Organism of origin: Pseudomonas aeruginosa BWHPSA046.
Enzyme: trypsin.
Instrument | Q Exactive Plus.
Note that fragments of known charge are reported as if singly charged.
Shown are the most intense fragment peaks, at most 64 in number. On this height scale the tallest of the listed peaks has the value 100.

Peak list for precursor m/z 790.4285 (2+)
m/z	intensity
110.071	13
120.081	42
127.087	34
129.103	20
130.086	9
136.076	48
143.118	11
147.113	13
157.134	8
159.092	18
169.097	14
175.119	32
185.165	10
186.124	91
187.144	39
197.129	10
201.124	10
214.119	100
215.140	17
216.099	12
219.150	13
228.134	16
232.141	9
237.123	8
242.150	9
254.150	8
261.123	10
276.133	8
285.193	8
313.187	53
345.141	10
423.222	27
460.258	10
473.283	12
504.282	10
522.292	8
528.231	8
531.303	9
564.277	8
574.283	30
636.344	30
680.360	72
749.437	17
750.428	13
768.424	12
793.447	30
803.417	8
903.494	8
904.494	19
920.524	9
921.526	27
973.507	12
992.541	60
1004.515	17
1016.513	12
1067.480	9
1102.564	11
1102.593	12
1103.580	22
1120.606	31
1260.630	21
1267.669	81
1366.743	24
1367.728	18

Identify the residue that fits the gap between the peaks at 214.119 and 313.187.
The spacing comes out at 99.068. That corresponds to valine (V), residue mass 99.068.

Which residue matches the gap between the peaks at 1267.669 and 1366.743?
Measured gap 99.074 versus residue mass 99.068: a match to valine (V).

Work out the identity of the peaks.
147.11 [y1 +K], 423.22 [y3 +FE], 522.29 [y4 +V], 680.36 [y6 +GT], 793.45 [y7 +L], 992.54 [y9 +AQ], 1120.61 [y10 +Q], 1267.67 [y11 +F], 1366.74 [y12 +V], 214.12 [b2 +NV], 313.19 [b3 +V], 460.26 [b4 +F], 129.10 [y1-H2O], 130.09 [y1-NH3], 504.28 [y4-H2O], 903.49 [y8-H2O], 1102.59 [y10-H2O], 1103.58 [y10-NH3], 186.12 [a2], 285.19 [a3], 201.12 [int. TV], 242.15 [int. QL], 276.13 [int. FQ], 120.08 [imm(F)]

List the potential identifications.
NVVFQAQLGTVFEK
Confidence: very strong